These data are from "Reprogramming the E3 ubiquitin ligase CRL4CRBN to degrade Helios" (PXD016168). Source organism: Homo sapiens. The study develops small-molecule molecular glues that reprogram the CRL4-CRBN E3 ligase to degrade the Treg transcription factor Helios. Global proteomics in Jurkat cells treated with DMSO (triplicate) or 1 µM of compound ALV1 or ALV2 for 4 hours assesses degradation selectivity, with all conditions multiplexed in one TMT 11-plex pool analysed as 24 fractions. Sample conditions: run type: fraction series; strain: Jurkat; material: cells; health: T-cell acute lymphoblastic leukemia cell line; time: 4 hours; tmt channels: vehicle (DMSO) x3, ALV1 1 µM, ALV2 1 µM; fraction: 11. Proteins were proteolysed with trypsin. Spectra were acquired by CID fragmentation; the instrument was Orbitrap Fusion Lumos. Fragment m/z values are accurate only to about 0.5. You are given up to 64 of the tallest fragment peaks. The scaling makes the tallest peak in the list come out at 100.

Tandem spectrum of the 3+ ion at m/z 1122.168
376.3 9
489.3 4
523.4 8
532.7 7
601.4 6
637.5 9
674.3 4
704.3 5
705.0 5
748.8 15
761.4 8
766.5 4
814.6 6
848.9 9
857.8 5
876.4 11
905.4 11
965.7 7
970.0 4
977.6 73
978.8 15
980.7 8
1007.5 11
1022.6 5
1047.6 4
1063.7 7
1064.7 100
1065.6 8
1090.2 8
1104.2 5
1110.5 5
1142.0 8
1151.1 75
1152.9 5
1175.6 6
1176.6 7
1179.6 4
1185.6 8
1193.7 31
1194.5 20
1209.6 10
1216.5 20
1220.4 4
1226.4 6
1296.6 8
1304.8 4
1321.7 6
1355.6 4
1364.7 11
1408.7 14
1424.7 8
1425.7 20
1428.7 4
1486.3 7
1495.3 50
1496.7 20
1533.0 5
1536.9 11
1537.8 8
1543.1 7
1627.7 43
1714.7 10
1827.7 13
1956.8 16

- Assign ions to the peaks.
  376.3 y1; 489.3 y6(2+); 523.4 y2; 601.4 b3; 637.5 y3; 705.0 y10(2+); 748.8 b11(2+); 761.4 b4; 766.5 y4; 814.6 b12(2+); 848.9 b13-18(2+); 857.8 b13(2+); 876.4 b5; 905.4 b14-18(2+); 970.0 b15-18(2+); 977.6 y6; 1007.5 b6; 1022.6 b16(2+); 1047.6 y7-17; 1064.7 y7; 1065.6 y7 isotope; 1142.0 b18-18(2+); 1151.1 b18(2+); 1175.6 y8-18; 1176.6 y8-17; 1179.6 y19(2+); 1185.6 b19-18(2+); 1193.7 y8; 1209.6 b8; 1296.6 b9; 1304.8 y9-17; 1321.7 y9; 1355.6 b22-18(2+); 1364.7 b22(2+); 1408.7 y10; 1425.7 b10; 1486.3 b24-18(2+); 1495.3 b24(2+); 1496.7 b11; 1627.7 b12; 1714.7 b13; 1827.7 b14; 1956.8 b15

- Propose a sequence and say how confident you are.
  [TMT6plex]-EEIC[Carbamidomethyl]DMDSSEAMSLESQESPNENFK[TMT6plex] (confidence 0.99)

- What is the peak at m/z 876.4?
  The ion observed at m/z 876.4 is b5. It represents the first 5 residues (EEICD), charge 1+.